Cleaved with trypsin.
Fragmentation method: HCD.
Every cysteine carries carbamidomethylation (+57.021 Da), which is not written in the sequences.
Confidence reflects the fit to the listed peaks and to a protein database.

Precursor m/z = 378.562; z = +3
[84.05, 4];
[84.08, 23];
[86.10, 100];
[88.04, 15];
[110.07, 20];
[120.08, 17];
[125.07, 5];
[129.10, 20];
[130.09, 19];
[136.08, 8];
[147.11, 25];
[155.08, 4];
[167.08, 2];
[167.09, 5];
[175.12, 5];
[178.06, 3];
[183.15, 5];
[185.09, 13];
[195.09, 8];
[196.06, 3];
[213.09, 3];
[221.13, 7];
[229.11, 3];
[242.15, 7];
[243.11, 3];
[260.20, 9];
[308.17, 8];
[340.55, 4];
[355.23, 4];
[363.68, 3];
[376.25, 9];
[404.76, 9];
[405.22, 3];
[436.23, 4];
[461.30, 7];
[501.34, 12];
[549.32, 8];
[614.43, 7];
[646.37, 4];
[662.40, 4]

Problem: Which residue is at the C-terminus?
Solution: Residue: lysine (K).

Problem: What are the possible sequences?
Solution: DPLGHLGAIIK
P(correct): 99%

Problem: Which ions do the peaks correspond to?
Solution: 84.08 is imm. K-NH3, 86.10 is imm. L/I, 88.04 is a1, 110.07 is imm. H, 129.10 is y1-H2O, 130.09 is y1-NH3, 147.11 is y1, 167.09 is GH-CO internal, 185.09 is a2, 195.09 is GH internal, 213.09 is b2, 242.15 is LGA internal, 260.20 is y2, 308.17 is b6-H2O++, 355.23 is LGAI internal, 376.25 is y7++, 404.76 is y8++, 461.30 is y9++, 501.34 is y5, 614.43 is y6

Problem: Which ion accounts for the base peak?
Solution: Assignment for m/z 86.10: imm. L/I, i.e. the immonium ion of leucine or isoleucine.

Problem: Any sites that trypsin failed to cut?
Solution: The peptide contains none.

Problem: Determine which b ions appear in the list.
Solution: b2.

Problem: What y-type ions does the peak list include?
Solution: y1, y2, y5, y6, y7, y8 and y9.